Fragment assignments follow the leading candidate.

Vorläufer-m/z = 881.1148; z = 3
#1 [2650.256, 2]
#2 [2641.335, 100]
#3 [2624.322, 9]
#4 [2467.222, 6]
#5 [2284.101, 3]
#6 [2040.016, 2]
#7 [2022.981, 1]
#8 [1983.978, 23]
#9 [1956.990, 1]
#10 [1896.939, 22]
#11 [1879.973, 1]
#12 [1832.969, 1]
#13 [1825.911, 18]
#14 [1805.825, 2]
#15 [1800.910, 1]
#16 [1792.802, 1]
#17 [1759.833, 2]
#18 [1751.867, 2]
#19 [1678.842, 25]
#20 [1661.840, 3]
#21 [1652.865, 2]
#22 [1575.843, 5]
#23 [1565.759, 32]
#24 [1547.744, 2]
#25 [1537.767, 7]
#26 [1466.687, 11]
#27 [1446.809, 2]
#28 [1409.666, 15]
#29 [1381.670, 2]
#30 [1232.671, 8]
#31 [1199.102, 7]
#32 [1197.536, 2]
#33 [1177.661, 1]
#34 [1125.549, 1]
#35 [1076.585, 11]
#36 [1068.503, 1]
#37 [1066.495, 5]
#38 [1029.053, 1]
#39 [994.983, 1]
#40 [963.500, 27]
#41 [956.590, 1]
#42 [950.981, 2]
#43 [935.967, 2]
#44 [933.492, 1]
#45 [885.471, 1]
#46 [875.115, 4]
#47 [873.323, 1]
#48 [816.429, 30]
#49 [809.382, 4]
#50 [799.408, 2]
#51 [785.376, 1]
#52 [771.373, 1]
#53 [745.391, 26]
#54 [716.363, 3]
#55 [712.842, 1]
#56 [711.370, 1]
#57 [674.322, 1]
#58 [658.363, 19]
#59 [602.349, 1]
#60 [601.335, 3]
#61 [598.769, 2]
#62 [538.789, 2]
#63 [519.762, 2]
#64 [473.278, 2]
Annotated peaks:
mz,ion
473.28,y4+
538.79,y10++
601.34,y5+
658.36,y6+
745.39,y7+
799.41,y8-NH3+
809.38,b8+
816.43,y8+
875.12,prec-H2O+++
963.50,y9+
1029.05,y18-H2O++
1066.50,b10+
1076.59,y10+
1232.67,y12+
1381.67,a12+
1409.67,b12+
1446.81,y13+
1466.69,b13+
1537.77,a14+
1547.74,b14-H2O+
1565.76,b14+
1575.84,y14+
1678.84,b15+
1825.91,b16+
1832.97,y16+
1896.94,b17+
1983.98,b18+
2022.98,b19-H2O+
2467.22,b23+
2641.34,prec+
What it could be: {"LHGSGDLEAWEK(hib)GVLFASGQNLAR": "90%"}
Modifications: hydroxyisobutyrylation on K12
Chemical formula: C117H181N33O37
Calculated monoisotopic mass: 2640.3296 Da
Error: -2.7 ppm
Intensity explained: 86%
Order not fixed by the main ion series: L1-E8, A9-W10, N21-A23

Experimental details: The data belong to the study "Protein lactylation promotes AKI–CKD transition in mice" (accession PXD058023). Taxon: Mus musculus. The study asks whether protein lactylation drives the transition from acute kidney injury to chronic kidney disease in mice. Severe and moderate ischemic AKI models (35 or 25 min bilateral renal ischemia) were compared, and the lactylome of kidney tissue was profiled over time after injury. Sample details: material: kidney. Enzymatic digestion was performed using trypsin. What were the spectra measured on? timsTOF Pro. The software merged each recognised isotope cluster into one peak at charge 1.